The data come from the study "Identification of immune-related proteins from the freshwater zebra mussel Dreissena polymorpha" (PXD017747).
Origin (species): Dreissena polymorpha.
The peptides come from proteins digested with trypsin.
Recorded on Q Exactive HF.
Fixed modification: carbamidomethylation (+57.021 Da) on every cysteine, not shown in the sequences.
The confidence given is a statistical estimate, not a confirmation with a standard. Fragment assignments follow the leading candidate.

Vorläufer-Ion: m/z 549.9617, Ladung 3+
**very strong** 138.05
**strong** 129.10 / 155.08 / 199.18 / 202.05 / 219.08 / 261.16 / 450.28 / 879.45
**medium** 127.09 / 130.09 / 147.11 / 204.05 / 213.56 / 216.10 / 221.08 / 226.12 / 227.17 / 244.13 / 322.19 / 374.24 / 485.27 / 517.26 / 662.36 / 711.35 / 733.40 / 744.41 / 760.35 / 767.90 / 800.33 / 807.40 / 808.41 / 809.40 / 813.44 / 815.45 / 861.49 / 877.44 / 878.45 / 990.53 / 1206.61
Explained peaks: 129.10 = y1-H2O+, 130.09 = y1-NH3+, 147.11 = y1+, 199.18 = a2+, 227.17 = b2+, 450.28 = y3+, 662.36 = y5+, 711.35 = y12++, 733.40 = y6+, 767.90 = y13++, 861.49 = y7+, 990.53 = y8+, 1206.61 = y10+
Plausible peptides:
- ILSQSEEKAPDFRK, probability 99%
Mods: none | Chemical formula: C72H118N20O24 | Mass error: +0.3 ppm | Matched intensity: 32% | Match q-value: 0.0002 | Order not shown by the fragments: S3-Q4, S5-E6, P10-D11, F12-R13